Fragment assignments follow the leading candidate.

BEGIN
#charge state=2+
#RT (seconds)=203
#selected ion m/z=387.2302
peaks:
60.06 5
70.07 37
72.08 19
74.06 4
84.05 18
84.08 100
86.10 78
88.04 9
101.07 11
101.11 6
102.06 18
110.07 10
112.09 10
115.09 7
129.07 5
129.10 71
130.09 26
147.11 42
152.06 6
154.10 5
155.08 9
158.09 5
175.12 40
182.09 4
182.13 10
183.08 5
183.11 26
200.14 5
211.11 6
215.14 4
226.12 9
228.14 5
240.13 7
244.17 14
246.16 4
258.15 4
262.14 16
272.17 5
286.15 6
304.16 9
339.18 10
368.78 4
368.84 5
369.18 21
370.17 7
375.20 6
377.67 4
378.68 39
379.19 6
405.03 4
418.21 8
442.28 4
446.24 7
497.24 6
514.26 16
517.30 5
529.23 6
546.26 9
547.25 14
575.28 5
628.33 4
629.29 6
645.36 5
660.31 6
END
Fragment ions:
ion	m/z
immonium K-NH3	84.08
immonium L/I	86.10
immonium D	88.04
a1	101.11
y1-H2O	129.10
y1-NH3	130.09
y1	147.11
b2-H2O	182.13
b2-NH3	183.11
b2	200.14
b3-NH3	240.13
y2	262.14
y5	517.30
y7-NH3	628.33
y7	645.36
Best hit: KAGLAADK (90%); or KAAENIK (5%)
PTMs: none | Calculated monoisotopic mass: 772.4443 Da | Share of listed intensity explained: 46% | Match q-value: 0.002 | Protein: Cytoskeleton-associated protein 5 (CKAP5, Q14008) | Location: 504-511 | Order not shown by the fragments: L4-A6

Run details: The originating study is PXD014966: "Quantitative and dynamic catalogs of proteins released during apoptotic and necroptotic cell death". The sample is from Homo sapiens. Sample details: treatment: vehicle (DMSO); time: 7 h; method: label-free. Peptides were produced with trypsin as the protease. The spectra were recorded with HCD fragmentation.